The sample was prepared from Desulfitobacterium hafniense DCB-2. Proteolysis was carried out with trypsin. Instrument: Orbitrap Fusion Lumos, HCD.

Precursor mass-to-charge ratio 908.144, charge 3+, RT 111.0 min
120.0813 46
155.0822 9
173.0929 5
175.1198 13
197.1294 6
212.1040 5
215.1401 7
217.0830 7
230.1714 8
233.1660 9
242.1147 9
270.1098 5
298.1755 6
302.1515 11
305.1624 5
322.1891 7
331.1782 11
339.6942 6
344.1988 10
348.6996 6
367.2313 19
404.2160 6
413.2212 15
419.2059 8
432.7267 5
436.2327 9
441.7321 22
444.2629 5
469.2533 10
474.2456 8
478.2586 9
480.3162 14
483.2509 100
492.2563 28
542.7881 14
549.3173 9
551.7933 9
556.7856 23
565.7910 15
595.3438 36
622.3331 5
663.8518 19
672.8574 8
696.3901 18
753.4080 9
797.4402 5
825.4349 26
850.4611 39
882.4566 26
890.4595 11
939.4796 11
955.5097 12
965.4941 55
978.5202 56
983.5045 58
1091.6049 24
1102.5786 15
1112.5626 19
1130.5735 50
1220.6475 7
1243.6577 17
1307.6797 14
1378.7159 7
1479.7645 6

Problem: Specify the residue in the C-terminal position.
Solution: Arginine (R)

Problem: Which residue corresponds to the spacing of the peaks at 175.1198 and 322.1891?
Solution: With a residue mass of 147.0684, phenylalanine (F) matches the gap of 147.0693.

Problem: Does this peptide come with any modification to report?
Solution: Yes. Present: a TMT 6/10/11-plex tag on the N-terminus.

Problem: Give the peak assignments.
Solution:
* 120.0813 = imm(F)
* 155.0822 = GP internal
* 173.0929 = TA internal
* 175.1198 = y1
* 197.1294 = IT-H2O internal
* 212.1040 = GPG internal
* 215.1401 = IT internal
* 217.0830 = DT internal
* 230.1714 = intact tag
* 298.1755 = b3^2
* 302.1515 = PGF internal
* 305.1624 = y2-NH3
* 322.1891 = y2
* 339.6942 = b4-H2O^2
* 348.6996 = b4^2
* 367.2313 = b1
* 404.2160 = b5-H2O^2
* 413.2212 = b5^2
* 419.2059 = y3-NH3
* 432.7267 = b6-H2O^2
* 436.2327 = y3
* 441.7321 = b6^2
* 480.3162 = b2
* 483.2509 = b7-H2O^2
* 492.2563 = b7^2
* 549.3173 = y4
* 556.7856 = b8-H2O^2
* 565.7910 = b8^2
* 595.3438 = b3
* 622.3331 = b9^2
* 663.8518 = b10-H2O^2
* 672.8574 = b10^2
* 696.3901 = b4
* 753.4080 = y6
* 797.4402 = a5
* 825.4349 = b5
* 850.4611 = y7
* 882.4566 = b6
* 890.4595 = y8-NH3
* 955.5097 = a7
* 965.4941 = b7-H2O
* 978.5202 = y9
* 983.5045 = b7
* 1091.6049 = y10
* 1102.5786 = a8
* 1112.5626 = b8-H2O
* 1130.5735 = b8
* 1220.6475 = y11
* 1243.6577 = b9
* 1307.6797 = y12
* 1378.7159 = y13
* 1479.7645 = y14

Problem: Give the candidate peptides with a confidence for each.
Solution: [+229.1629]-HLDTEGTFITASEIAGPGFINFR
Conf.: firm

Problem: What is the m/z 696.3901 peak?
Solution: What appears at m/z 696.3901 is b4, namely the first 4 residues (HLDT), charge 1+.

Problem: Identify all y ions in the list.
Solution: y1, y2, y3, y4, y6, y7, y9, y10, y11, y12, y13 and y14.